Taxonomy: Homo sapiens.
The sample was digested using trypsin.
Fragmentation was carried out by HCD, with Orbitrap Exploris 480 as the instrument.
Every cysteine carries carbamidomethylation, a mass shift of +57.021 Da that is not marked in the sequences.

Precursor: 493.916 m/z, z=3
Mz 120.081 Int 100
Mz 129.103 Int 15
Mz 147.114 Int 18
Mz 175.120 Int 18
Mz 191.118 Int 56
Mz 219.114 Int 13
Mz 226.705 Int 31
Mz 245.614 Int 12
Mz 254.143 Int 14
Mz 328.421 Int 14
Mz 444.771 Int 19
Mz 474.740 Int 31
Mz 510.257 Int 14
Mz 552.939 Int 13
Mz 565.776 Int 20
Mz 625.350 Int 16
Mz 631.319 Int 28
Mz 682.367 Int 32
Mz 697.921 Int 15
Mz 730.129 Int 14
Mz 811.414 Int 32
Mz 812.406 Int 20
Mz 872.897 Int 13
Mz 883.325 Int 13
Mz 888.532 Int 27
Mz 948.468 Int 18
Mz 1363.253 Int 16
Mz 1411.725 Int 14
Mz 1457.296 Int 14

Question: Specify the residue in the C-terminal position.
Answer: Arginine, R.

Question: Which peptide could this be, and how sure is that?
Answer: AFLEAHELEQHR
Reliability: confident
Alternatives: none

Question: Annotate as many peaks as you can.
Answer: 120.081 imm(F) | 191.118 a2 | 682.367 y5 | 811.414 y6 | 474.740 y7^2 | 631.319 y10^2 | 565.776 y9-H2O^2 | 948.468 y7 | 175.120 y1 | 510.257 y8^2 | 219.114 b2

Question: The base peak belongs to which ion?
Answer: It is imm(F) at m/z 120.081: the immonium ion of phenylalanine.

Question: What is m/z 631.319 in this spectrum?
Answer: You are looking at y10^2 at m/z 631.319, which corresponds to the last 10 residues (LEAHELEQHR), charge 2+.

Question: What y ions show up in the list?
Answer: y1, y5, y6, y7, y8 and y10.

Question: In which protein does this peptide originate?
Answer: Zinc finger protein 629 (ZNF629, Q9UEG4), residues 522 to 533.